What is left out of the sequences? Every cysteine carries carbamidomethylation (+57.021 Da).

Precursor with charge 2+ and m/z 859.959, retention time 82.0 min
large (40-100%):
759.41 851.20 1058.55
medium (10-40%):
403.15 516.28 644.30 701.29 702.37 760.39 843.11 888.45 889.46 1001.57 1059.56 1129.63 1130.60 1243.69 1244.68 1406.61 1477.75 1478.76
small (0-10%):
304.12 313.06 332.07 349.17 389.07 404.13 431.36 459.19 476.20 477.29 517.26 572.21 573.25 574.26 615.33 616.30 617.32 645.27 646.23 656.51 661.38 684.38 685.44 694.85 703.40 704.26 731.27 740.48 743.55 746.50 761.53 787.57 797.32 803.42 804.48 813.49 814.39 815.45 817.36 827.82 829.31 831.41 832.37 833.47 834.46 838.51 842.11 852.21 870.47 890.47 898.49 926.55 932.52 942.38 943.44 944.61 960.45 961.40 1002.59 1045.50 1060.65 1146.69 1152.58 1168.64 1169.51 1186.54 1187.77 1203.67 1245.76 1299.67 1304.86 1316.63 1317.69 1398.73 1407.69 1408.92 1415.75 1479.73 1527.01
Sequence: QIAYNAGLEGSVIVER, probability 99%
Modified residues: none
Formula: C75H123N21O25
Calculated mass: 1717.8999 Da
Intensity explained: 75%
Cleavages seen: 13 of 15
Residues the ladder does not order: Q1-I2, E15-R16
Explained peaks: [(304.12, "y2"), (313.06, "b3"), (403.15, "y3"), (404.13, "y3 13C"), (459.19, "b4-NH3"), (476.20, "b4"), (516.28, "y4"), (517.26, "y4 13C"), (572.21, "b5-H2O"), (573.25, "b5-NH3"), (574.26, "b5-NH3 13C"), (615.33, "y5"), (644.30, "b6-NH3"), (645.27, "b6-NH3 13C"), (661.38, "b6"), (684.38, "y6-H2O"), (701.29, "b7-NH3"), (702.37, "y6"), (703.40, "y6 13C"), (759.41, "y7"), (760.39, "y7 13C"), (803.42, "a8"), (813.49, "b8-H2O"), (814.39, "b8-NH3"), (831.41, "b8"), (832.37, "b8 13C"), (851.20, "precursor-H2O 2+"), (870.47, "y8-H2O"), (888.45, "y8"), (889.46, "y8 13C"), (942.38, "b9-H2O"), (943.44, "b9-NH3"), (944.61, "b9-NH3 13C"), (960.45, "b9"), (1001.57, "y9"), (1002.59, "y9 13C"), (1058.55, "y10"), (1059.56, "y10 13C"), (1129.63, "y11"), (1130.60, "y11 13C"), (1186.54, "b12-NH3"), (1203.67, "b12"), (1243.69, "y12"), (1244.68, "y12 13C"), (1299.67, "b13-NH3"), (1316.63, "b13"), (1398.73, "b14-NH3"), (1406.61, "y13"), (1407.69, "y13 13C"), (1415.75, "b14"), (1477.75, "y14")]

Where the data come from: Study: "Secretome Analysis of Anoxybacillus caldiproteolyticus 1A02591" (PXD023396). The analysed material came from Thermaerobacillus caldiproteolyticus. Experimental condition: strain: 1A02591; material: culture supernatant (secretome); medium: casein medium (0.3% casein, 0.2% yeast extract, artificial seawater, pH 7.5); time: 12 h growth at 55°C; extract: TCA/acetone precipitated proteins, trypsin digest; genome: JAEILW000000000. Enzyme used for proteolysis: trypsin. Spectra were recorded on LTQ Orbitrap Elite using CID fragmentation. Expect fragment mass errors of up to 0.5 m/z.